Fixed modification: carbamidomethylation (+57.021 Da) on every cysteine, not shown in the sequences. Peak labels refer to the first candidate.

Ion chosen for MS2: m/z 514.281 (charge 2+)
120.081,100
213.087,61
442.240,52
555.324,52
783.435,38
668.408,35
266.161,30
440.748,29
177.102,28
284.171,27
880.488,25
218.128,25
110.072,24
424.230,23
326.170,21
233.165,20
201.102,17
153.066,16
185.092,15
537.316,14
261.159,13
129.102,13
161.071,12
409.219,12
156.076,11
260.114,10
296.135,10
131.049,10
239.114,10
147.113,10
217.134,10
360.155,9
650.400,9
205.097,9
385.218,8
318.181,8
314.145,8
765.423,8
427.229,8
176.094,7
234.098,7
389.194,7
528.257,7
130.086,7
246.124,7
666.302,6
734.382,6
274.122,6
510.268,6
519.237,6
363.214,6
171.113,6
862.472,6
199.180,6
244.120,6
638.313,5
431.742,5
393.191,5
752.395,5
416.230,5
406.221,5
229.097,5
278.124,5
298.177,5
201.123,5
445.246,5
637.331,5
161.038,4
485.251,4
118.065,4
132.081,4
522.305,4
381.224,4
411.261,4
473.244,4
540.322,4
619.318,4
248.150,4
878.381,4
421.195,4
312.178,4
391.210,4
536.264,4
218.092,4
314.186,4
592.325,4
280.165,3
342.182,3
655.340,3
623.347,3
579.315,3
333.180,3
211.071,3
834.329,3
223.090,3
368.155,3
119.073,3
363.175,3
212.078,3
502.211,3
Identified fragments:
mz,ion
147.113,y1
284.171,y2
385.218,y3
442.240,y4
555.324,y5
668.408,y6
783.435,y7
880.488,y8
440.748,y8 2+
360.155,b3
129.102,y1-H2O
130.086,y1-NH3
266.161,y2-H2O
424.230,y4-H2O
537.316,y5-H2O
650.400,y6-H2O
765.423,y7-H2O
862.472,y8-H2O
431.742,y8-H2O 2+
217.134,a2
171.113,internal IG
185.092,internal PD-CO
213.087,internal PD
239.114,internal TH
278.124,internal GTH-H2O
296.135,internal GTH
326.170,internal PDI
409.219,internal IGTH
110.072,imm H
120.081,imm F
Interpretation: FPDIIGTHK
Confidence: 0.99
Modified residues: none | Formula: C48H74N12O13 | Share of listed intensity explained: 60% | Bond coverage: 8 of 8 | Organism: Homo sapiens | Precursor neutral mass: 1026.547 Da | Residues whose order the peaks leave open: none

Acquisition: Derived from Homo sapiens. These are HCD spectra.